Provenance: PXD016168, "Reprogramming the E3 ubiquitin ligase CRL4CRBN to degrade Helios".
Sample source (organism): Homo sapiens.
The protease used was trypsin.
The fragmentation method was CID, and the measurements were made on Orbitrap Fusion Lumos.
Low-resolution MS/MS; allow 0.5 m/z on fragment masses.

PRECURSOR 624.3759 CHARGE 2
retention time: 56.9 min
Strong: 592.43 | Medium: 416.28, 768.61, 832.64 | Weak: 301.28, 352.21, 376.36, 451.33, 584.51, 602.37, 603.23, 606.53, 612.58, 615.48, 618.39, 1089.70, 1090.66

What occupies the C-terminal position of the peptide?
Lysine (K)

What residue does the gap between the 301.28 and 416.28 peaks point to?
That is a gap of 115.00, so it matches aspartate (D) (residue mass 115.03).

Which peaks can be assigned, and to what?
376.36 y1 +K(tmt); 832.64 y5; 301.28 b1 +(tmt)-A; 416.28 b2 +D; 615.48 precursor-H2O^2+

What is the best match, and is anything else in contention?
(tmt)-ADPVM(ox)IK(tmt)
Est. probability: 99%

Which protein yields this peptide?
Glutamyl-tRNA(Gln) amidotransferase subunit B, mitochondrial (GATB, O75879), residues 542 to 548.

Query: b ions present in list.
b1 and b2.